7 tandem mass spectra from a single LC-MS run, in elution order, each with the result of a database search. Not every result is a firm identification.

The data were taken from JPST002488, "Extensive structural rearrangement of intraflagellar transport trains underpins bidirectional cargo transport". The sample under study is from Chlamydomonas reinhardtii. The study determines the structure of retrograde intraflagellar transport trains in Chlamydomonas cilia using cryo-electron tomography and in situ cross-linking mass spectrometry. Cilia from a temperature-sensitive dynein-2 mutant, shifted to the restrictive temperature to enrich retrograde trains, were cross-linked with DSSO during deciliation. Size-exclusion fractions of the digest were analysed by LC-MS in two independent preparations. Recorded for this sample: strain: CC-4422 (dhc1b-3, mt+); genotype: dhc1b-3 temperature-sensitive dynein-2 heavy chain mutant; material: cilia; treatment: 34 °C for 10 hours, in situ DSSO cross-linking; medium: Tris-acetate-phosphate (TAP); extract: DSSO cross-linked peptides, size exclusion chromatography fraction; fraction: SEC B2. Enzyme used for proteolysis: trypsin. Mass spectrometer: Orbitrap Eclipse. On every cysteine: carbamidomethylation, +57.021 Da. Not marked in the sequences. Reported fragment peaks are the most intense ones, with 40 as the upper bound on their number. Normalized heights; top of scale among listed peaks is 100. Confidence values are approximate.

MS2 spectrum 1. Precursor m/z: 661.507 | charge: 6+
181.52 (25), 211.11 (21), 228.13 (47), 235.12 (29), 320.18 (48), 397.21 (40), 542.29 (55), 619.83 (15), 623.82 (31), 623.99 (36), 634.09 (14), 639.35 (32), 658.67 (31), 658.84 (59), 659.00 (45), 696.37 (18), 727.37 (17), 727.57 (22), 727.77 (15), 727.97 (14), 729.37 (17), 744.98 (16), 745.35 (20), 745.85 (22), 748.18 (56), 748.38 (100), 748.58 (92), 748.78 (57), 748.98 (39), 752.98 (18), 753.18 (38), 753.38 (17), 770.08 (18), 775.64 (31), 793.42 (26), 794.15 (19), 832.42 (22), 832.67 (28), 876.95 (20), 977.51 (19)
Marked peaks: b2-NH3 = 211.11 | b2 = 228.13 | y6(2+) = 320.18 | y8(2+) = 397.21 | y5 = 542.29 | y6 = 639.35 | prec-NH3(6+) = 658.67 | prec-NH3(6+) M+1 = 658.84 | prec-NH3(6+) M+2 = 659.00 | y7 = 696.37 | b15(2+) = 745.35 | b15(2+) M+1 = 745.85 | y8 = 793.42 | y10 = 977.51
Rank 1: VQPHATMGRPDGANGPAFLHAHEKEPKLPSPGPPSNPK, probability 60% or something unlisted, probability 40%
Precursor neutral mass: 3962.998 Da

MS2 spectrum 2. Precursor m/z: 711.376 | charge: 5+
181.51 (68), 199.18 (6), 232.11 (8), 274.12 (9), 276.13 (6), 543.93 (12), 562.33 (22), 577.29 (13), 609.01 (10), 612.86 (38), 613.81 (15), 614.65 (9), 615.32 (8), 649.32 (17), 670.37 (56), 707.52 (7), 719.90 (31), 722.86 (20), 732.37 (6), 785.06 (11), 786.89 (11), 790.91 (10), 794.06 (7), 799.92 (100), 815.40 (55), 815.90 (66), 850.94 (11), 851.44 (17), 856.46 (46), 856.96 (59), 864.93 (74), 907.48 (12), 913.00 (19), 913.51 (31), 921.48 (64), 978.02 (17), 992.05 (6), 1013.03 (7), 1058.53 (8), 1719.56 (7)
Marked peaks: internal IC = 274.12 | internal FQ = 276.13 | b16(3+) = 543.93 | y10(2+) = 562.33 | y16(3+) = 609.01 | y11(2+) = 612.86 | b12(2+) = 613.81 | b18(3+) = 614.65 | b13(2+) = 649.32 | y12(2+) = 670.37 | y13(2+) = 719.90 | b14(2+) = 722.86 | b15(2+) = 786.89 | y14-H2O(2+) = 790.91 | y14(2+) = 799.92 | b16(2+) = 815.40 | b16(2+) M+1 = 815.90 | y15(2+) = 856.46 | y15(2+) M+1 = 856.96 | b17(2+) = 864.93 | y16(2+) = 913.00 | y16(2+) M+1 = 913.51 | b18(2+) = 921.48 | b19(2+) = 978.02
Rank 1: RGAMAVSGRPQDAFQGVLICVDTPEPLTAALRR, probability 90%
Bond coverage: 12 of 32
Source protein: tRNA ligase phosphodiesterase domain-containing protein (CHLRE_07g352800v5, A0A2K3DLH3)
Precursor neutral mass: 3551.844 Da
Residues the ladder does not order: R1-D12, P24-R33

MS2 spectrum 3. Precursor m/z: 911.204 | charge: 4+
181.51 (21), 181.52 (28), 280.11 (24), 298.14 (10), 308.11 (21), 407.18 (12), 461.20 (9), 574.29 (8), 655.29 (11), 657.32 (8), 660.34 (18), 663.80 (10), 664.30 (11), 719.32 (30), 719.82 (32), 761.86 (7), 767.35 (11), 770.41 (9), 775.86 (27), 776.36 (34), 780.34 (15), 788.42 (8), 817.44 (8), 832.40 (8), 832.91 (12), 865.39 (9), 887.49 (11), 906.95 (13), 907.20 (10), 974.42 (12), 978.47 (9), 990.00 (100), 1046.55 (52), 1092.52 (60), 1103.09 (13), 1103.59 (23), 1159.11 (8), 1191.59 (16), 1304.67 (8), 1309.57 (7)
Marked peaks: a2 = 280.11 | internal PAE = 298.14 | b2 = 308.11 | b3 = 407.18 | internal PAEY = 461.20 | internal PAEYL = 574.29 | b11(2+) = 655.29 | y17(3+) = 660.34 | b12(2+) = 719.32 | b12(2+) M+1 = 719.82 | b13-NH3(2+) = 767.35 | b13(2+) = 775.86 | b13(2+) M+1 = 776.36 | y6 = 780.34 | b14(2+) = 832.40 | b14(2+) M+1 = 832.91 | b7 = 865.39 | prec-NH3(4+) = 906.95 | prec-NH3(4+) M+1 = 907.20 | b8 = 978.47 | y17(2+) = 990.00 | y18(2+) = 1046.55 | y9 = 1092.52 | y19(2+) = 1103.09 | y19(2+) M+1 = 1103.59 | y10 = 1191.59 | y11 = 1304.67 | b11 = 1309.57
Rank 1: CFVTKDNIDTDQIIPAEYLTLVPSKPDEYEK, probability 90%
Bond coverage: 12 of 30
Precursor neutral mass: 3640.787 Da
Residues the ladder does not order: C1-F2, T4-N7, D9-D11, P15-T20, P23-K25, P26-K31

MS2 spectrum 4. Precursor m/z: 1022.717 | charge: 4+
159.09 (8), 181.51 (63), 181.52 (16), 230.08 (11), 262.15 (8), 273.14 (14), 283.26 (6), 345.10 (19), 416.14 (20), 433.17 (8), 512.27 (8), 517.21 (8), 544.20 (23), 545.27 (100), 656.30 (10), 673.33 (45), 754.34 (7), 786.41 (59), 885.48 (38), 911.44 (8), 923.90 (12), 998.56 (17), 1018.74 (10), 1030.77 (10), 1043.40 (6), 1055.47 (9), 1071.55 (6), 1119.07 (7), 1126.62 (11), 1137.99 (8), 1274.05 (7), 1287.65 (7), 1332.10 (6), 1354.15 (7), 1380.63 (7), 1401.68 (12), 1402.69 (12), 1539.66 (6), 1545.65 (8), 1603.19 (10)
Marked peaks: Imm-W = 159.09 | b2 = 230.08 | y2 = 262.15 | y5(2+) = 273.14 | b3 = 345.10 | b4 = 416.14 | internal PISVD = 512.27 | b5 = 544.20 | y5 = 545.27 | y6-NH3 = 656.30 | y6 = 673.33 | b7 = 754.34 | y7 = 786.41 | y8 = 885.48 | b17(2+) = 923.90 | y9 = 998.56 | b10 = 1055.47 | y11 = 1126.62 | y13 = 1401.68 | y13 M+1 = 1402.69 | b29(2+) = 1545.65
Rank 1: NDDAQPISVDPHWDANAPSAGDWQVDCGALVLQPGESR, probability 90%
Bond coverage: 15 of 37
Source protein: Uncharacterized protein (CHLRE_01g025400v5, A0A2K3E6E5)
Precursor neutral mass: 4086.839 Da
Residues the ladder does not order: N1-D2, P6-I7, S8-D10, P11-A17, P18-V25, D26-C27, G28-A29, P34-E36, S37-R38

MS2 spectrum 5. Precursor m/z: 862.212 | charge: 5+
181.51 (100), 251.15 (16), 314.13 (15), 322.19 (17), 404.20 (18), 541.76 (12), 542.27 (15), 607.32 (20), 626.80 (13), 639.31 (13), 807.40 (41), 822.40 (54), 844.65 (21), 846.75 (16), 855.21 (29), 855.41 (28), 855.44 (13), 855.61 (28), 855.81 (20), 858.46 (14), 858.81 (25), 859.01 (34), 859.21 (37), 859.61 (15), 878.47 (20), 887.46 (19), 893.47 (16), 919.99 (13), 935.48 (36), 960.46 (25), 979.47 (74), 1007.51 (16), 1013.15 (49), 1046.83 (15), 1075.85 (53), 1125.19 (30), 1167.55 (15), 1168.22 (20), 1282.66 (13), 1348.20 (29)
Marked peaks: b2 = 251.15 | b3 = 322.19 | y7(2+) = 404.20 | b9(2+) = 541.76 | b9(2+) M+1 = 542.27 | b11-H2O(2+) = 626.80 | y5 = 639.31 | y7 = 807.40 | b7 = 822.40 | y21(3+) = 846.75 | prec-NH3(5+) = 858.81 | prec-NH3(5+) M+1 = 859.01 | prec-NH3(5+) M+2 = 859.21 | b8 = 935.48 | y24(3+) = 960.46 | y25(3+) = 979.47 | y26(3+) = 1013.15 | y27(3+) = 1046.83 | y28(3+) = 1075.85 | b30(3+) = 1167.55
Rank 1: LHALEEEIM(ox)STTGPEDERLEAIYDRIDELDPATFESR, probability 90%
Bond coverage: 12 of 36
Source protein: ABC transporter domain-containing protein (CHLRE_11g467781v5, A0A2K3D802)
Precursor neutral mass: 4306.024 Da
Residues the ladder does not order: L1-H2, L4-E7, P14-D16, E17-D30, P31-A32, T33-R37

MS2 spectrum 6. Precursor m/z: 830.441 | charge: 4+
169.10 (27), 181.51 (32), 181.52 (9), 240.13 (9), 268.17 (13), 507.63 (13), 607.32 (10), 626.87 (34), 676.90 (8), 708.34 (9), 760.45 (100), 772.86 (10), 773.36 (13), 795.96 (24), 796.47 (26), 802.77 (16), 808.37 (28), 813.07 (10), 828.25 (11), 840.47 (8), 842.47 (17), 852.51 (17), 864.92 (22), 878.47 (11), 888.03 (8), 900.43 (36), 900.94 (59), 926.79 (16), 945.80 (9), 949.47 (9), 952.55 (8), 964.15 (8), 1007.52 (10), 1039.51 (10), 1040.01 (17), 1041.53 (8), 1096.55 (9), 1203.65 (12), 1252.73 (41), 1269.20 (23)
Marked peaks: internal AP = 169.10 | internal APA = 240.13 | internal PAV = 268.17 | y12(2+) = 626.87 | b12(2+) = 708.34 | y15(2+) = 760.45 | b13(2+) = 772.86 | b13(2+) M+1 = 773.36 | y16(2+) = 795.96 | y16(2+) M+1 = 796.47 | b14(2+) = 808.37 | y8 = 842.47 | y17(2+) = 852.51 | b15(2+) = 864.92 | y18(2+) = 888.03 | b16(2+) = 900.43 | b16(2+) M+1 = 900.94 | y19(2+) = 952.55 | b9 = 1041.53 | y12 = 1252.73
Rank 1: LDDGHYKLVDQMEALAPAVPSLLHASSLTVK, probability 90%
Bond coverage: 8 of 30
Source protein: UTP--glucose-1-phosphate uridylyltransferase (CHLRE_04g229700v5, A8ITF3)
Precursor neutral mass: 3317.735 Da
Residues the ladder does not order: L1-V9, D10-M12, P17-V19, P20-L23, H24-K31

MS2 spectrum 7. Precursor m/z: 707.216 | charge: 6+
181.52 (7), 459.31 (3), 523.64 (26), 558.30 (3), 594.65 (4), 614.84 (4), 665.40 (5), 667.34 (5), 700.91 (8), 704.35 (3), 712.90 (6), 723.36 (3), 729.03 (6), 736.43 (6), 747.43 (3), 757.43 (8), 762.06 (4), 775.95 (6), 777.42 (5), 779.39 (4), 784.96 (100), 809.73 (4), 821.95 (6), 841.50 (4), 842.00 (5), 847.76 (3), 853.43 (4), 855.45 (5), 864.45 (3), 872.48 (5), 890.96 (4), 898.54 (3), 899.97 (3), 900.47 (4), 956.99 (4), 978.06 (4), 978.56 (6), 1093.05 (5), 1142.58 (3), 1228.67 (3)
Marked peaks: y3 = 459.31 | y14(3+) = 523.64 | b10(2+) = 558.30 | b11(2+) = 614.84 | y11(2+) = 665.40 | b19(3+) = 667.34 | y12(2+) = 700.91 | b13(2+) = 712.90 | b21(3+) = 729.03 | y13(2+) = 736.43 | b22(3+) = 762.06 | y14-H2O(2+) = 775.95 | b14(2+) = 777.42 | y14(2+) = 784.96 | y15(2+) = 841.50 | y15(2+) M+1 = 842.00 | b16-H2O(2+) = 855.45 | b16(2+) = 864.45 | b17-H2O(2+) = 890.96 | b17(2+) = 899.97 | b17(2+) M+1 = 900.47 | b18(2+) = 956.99 | y17(2+) = 978.06 | y17(2+) M+1 = 978.56 | b21(2+) = 1093.05 | b22(2+) = 1142.58 | b11 = 1228.67
Rank 1: DVLHTVAELHLPVESSANSQGVCLLPAATVETLLVDKRR, probability 90%
Bond coverage: 16 of 38
Source protein: Subunit of axonemal inner dynein (p38, A4PET3)
Precursor neutral mass: 4237.252 Da
Residues the ladder does not order: D1-H10, P12-V13, Q20-G21, C23-L24, T29-D36, K37-R39